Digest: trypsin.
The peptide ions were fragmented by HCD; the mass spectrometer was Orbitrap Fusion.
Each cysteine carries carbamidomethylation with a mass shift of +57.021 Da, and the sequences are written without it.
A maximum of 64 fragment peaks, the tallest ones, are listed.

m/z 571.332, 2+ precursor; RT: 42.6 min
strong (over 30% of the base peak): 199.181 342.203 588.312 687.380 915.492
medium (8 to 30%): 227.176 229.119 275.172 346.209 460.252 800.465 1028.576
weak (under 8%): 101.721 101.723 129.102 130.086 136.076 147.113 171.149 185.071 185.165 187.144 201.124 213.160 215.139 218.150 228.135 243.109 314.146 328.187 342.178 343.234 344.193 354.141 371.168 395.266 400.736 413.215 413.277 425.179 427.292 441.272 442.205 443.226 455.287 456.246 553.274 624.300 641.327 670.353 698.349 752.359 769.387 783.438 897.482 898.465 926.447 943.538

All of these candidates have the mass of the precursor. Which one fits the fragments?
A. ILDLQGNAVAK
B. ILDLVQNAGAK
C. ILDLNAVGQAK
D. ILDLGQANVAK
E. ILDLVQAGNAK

Answer: B
b and y ions with a match: 11 for A, 15 for B, 12 for C, 11 for D and 13 for E.

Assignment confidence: confident, 99%
Peaks accounted for: 147.113: y1 +K | 218.150: y2 +A | 275.172: y3 +G | 346.209: y4 +A | 460.252: y5 +N | 588.312: y6 +Q | 687.380: y7 +V | 344.193: y7(2+) | 800.465: y8 +L | 400.736: y8(2+) | 915.492: y9 +D | 1028.576: y10 +L | 227.176: b2 +IL | 342.203: b3 +D | 455.287: b4 +L | 129.102: y1-H2O | 130.086: y1-NH3 | 201.124: y2-NH3 | 443.226: y5-NH3 | 670.353: y7-NH3 | 783.438: y8-NH3 | 897.482: y9-H2O | 898.465: y9-NH3 | 199.181: a2 | 427.292: a4 | 185.165: internal LV-CO | 213.160: internal LV | 228.135: internal VQ | 229.119: internal LD | 243.109: internal QN | 314.146: internal QNA | 328.187: internal DLV | 342.178: internal VQN | 371.168: internal QNAG | 413.215: internal VQNA | 441.272: internal LDLV | 456.246: internal DLVQ